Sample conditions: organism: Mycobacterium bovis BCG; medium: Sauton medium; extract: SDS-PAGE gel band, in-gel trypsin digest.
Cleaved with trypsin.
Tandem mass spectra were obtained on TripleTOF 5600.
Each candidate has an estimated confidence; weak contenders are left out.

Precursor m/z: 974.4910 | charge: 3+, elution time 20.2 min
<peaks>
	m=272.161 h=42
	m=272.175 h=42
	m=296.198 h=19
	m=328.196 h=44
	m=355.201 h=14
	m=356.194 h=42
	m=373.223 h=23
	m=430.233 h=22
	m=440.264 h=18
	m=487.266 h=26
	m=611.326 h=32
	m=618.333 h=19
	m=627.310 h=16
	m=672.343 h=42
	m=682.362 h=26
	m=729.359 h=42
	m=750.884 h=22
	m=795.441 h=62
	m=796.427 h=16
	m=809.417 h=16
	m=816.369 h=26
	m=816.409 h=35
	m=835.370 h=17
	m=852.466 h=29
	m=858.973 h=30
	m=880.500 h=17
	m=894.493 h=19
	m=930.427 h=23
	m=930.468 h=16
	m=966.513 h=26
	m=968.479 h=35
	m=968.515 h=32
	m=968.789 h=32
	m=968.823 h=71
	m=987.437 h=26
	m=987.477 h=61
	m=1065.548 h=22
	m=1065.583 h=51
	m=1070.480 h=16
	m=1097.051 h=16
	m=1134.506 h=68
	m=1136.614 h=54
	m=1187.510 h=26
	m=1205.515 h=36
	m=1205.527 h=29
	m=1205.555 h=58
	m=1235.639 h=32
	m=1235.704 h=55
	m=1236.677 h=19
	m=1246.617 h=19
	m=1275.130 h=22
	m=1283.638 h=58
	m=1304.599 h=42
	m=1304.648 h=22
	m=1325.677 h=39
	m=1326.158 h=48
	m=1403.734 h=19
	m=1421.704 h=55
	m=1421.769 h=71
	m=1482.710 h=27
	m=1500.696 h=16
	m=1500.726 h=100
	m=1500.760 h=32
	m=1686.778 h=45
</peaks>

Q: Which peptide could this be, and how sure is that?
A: {"GAGGLPSAAIGGGVAVGEPVVAM(ox)GNSGGQGGTPR": "99%"}

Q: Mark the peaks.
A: 272.175 y2 | 296.198 internal-PVV | 355.201 internal-GLPS | 356.194 b5 | 373.223 y3 | 430.233 y4 | 487.266 y5 | 611.326 b8 | 672.343 y7 | 682.362 b9 | 729.359 y8 | 750.884 y16(2+) | 795.441 b10 | 816.409 y9 | 835.370 y18-NH3(2+) | 852.466 b11 | 930.427 y10 | 966.513 b13 | 968.479 precursor-H2O(3+) | 968.823 precursor-NH3(3+) | 987.477 y11 | 1065.583 b14 | 1134.506 y12 | 1136.614 b15 | 1187.510 y13-H2O | 1205.527 y13 | 1235.704 b16 | 1275.130 y29-NH3(2+) | 1283.638 y29(2+) | 1304.599 y14 | 1403.734 b18-H2O | 1421.769 b18 | 1482.710 y16-H2O | 1500.726 y16 | 1500.760 b19-H2O | 1686.778 y18

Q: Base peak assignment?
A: The identity of the m/z 1500.726 peak is y16: the last 16 residues (PVVAMGNSGGQGGTPR), charge 1+.

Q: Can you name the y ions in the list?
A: y2, y3, y4, y5, y7, y8, y9, y10, y11, y12, y13, y14, y16, y18 and y29.

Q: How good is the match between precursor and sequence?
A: Theoretical m/z 974.4893; mass error +1.7 ppm.